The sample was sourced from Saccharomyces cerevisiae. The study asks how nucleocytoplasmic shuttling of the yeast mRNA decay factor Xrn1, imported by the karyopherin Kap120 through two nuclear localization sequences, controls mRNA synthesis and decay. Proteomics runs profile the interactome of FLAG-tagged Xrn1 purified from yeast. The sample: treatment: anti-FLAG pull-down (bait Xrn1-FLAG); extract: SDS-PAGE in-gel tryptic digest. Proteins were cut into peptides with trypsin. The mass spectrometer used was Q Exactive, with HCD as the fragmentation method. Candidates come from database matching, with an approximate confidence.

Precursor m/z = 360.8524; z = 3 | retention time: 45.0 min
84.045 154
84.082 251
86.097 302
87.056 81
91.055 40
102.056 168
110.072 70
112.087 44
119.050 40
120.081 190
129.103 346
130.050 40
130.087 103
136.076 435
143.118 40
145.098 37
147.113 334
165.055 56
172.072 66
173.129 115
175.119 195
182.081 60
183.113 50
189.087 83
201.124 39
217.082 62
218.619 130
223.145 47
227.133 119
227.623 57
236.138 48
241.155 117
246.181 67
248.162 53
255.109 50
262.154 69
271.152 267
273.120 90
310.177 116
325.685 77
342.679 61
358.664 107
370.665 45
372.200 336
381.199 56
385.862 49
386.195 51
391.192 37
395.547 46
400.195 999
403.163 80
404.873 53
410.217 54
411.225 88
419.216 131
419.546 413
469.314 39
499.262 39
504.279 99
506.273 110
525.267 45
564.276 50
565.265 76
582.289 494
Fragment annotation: 147.11 y1 +K; 310.18 y2 +Y; 411.23 y3 +T; 525.27 y4 +N; 582.29 y5 +G; 271.15 b2 +RN; 400.20 b3 +E; 499.26 b4 +V; 386.20 b7^2+ +GNT; 129.10 y1-H2O; 130.09 y1-NH3; 564.28 y5-H2O; 565.27 y5-NH3; 372.20 a3; 172.07 internal GN; 255.11 internal GNT-H2O; 273.12 internal GNT; 84.05 imm(E-H2O); 84.08 imm(K-NH3); 87.06 imm(N); 102.06 imm(E); 112.09 imm(R-NH3); 136.08 imm(Y)
Best match: RNEVGNTYK (prob. 99%)
PTMs: none | Chemical formula: C45H73N15O16 | Precursor error: -0.6 ppm | Backbone bonds with an ion: 7 of 8 | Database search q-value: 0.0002 | Protein: Endonuclease CUE2 (CUE2, P36075) | Neutral mass: 1079.535 Da | Order not shown by the fragments: R1-N2